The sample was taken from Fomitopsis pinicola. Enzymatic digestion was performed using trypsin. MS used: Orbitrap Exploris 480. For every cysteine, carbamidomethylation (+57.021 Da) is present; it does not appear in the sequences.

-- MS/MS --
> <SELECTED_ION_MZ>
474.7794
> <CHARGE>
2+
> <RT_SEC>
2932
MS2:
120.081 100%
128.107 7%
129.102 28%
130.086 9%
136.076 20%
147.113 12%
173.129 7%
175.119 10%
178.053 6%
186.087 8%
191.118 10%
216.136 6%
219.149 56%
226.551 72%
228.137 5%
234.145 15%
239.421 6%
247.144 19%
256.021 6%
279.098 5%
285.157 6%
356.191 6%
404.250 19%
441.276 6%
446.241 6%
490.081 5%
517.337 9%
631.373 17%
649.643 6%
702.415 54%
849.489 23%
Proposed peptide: VFANLGLSK - 99%
Modifications: none
Precursor error: +0.2 ppm
Matched intensity: 70%
Cleavages seen: 7 of 8
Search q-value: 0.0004
Observed mass: 947.544 Da
Labelled peaks:
120.08 → Imm-F
129.10 → y_1-18
130.09 → y_1-17
147.11 → y_1
186.09 → int AN
216.14 → y_2-18
219.15 → a_2
234.15 → y_2
247.14 → b_2
285.16 → int NLG
356.19 → int ANLG
404.25 → y_4
446.24 → int FANL
517.34 → y_5
631.37 → y_6
702.42 → y_7
849.49 → y_8